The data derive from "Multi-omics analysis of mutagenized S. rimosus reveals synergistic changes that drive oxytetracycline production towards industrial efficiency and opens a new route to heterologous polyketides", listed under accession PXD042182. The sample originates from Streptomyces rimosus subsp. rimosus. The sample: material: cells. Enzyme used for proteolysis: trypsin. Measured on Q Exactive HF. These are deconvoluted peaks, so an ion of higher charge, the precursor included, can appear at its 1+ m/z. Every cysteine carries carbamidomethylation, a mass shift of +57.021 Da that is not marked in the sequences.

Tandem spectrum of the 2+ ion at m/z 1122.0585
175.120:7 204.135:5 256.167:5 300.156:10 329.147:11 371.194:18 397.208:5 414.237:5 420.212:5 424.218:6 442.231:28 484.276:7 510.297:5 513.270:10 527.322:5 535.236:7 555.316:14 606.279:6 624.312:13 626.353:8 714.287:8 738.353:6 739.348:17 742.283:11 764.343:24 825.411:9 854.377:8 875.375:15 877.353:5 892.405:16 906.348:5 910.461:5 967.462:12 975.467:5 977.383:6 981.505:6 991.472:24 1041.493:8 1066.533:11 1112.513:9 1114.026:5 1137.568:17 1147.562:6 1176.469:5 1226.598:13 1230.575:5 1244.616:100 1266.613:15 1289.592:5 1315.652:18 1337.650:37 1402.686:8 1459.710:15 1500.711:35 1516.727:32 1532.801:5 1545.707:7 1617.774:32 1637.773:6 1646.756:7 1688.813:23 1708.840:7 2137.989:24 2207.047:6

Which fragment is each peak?
y2 204.135; y4 420.212; y5 535.236; y6 606.279; y8 764.343; y9 892.405; y10 991.472; y12 1147.562; y13 1244.616; y14 1315.652; y15 1402.686; y16 1459.710; y17 1516.727; y18 1617.774; y19 1688.813; b3 256.167; b4 371.194; b5 442.231; b6 555.316; b7 626.353; y9-NH3 875.375; y13-H2O 1226.598; b5-H2O 424.218; b11-H2O 910.461; b12-H2O 981.505; a5 414.237; a6 527.322; int ALD 300.156

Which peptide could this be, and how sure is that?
{"AALDALATGGSAPGVVQGTADTDGK": "99%"}

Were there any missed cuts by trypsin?
None present.

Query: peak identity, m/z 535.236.
The identity of the m/z 535.236 peak is y5: the last 5 residues (DTDGK), charge 1+.

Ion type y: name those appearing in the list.
y2, y4, y5, y6, y8, y9, y10, y12, y13, y14, y15, y16, y17, y18 and y19.